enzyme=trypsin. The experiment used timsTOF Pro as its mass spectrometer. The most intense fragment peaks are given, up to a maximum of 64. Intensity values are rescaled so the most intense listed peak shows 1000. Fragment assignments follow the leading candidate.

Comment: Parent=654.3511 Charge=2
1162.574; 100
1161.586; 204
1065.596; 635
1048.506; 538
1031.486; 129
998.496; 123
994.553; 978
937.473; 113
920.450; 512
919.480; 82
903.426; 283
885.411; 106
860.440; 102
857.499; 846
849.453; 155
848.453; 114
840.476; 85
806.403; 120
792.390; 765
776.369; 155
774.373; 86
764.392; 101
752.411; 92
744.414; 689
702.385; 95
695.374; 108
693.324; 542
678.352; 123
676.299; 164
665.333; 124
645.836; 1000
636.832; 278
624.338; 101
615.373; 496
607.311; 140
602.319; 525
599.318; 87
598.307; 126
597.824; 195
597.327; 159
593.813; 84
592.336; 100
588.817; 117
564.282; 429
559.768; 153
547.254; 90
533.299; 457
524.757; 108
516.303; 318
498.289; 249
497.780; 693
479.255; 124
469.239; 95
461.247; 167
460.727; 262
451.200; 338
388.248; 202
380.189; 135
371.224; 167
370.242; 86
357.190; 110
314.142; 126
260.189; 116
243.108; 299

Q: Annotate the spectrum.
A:
m/z 243.108: b(2)
m/z 314.142: b(3)
m/z 370.242: y(3)-H2O
m/z 371.224: y(3)-NH3
m/z 380.189: internal HLE
m/z 388.248: y(3)
m/z 451.200: b(4)
m/z 460.727: b(8) 2+
m/z 479.255: internal HLEV
m/z 497.780: y(8) 2+
m/z 516.303: y(4)
m/z 524.757: b(9) 2+
m/z 533.299: y(9) 2+
m/z 547.254: b(5)-NH3
m/z 564.282: b(5)
m/z 588.817: y(10)-NH3 2+
m/z 597.327: y(10) 2+
m/z 597.824: y(10) 2+ 13C
m/z 615.373: y(5)
m/z 645.836: p-NH3 2+
m/z 665.333: a(6)
m/z 676.299: b(6)-NH3
m/z 693.324: b(6)
m/z 744.414: y(6)
m/z 764.392: a(7)
m/z 774.373: b(7)-H2O
m/z 792.390: b(7)
m/z 840.476: y(7)-NH3
m/z 857.499: y(7)
m/z 903.426: b(8)-NH3
m/z 920.450: b(8)
m/z 994.553: y(8)
m/z 1031.486: b(9)-NH3
m/z 1048.506: b(9)
m/z 1065.596: y(9)
m/z 1161.586: b(10)

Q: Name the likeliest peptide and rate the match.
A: NQAHLEVQQLK
Confidence in the match: 0.99
Also possible: none close

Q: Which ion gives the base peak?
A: Identity of m/z 645.836: p-NH3 2+ - the whole peptide after loss of ammonia.

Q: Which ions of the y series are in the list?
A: y3, y4, y5, y6, y7, y8, y9 and y10.

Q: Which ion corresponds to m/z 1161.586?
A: The peak at m/z 1161.586 is b(10): the first 10 residues (NQAHLEVQQL), charge 1+.

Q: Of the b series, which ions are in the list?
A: b2, b3, b4, b5, b6, b7, b8, b9 and b10.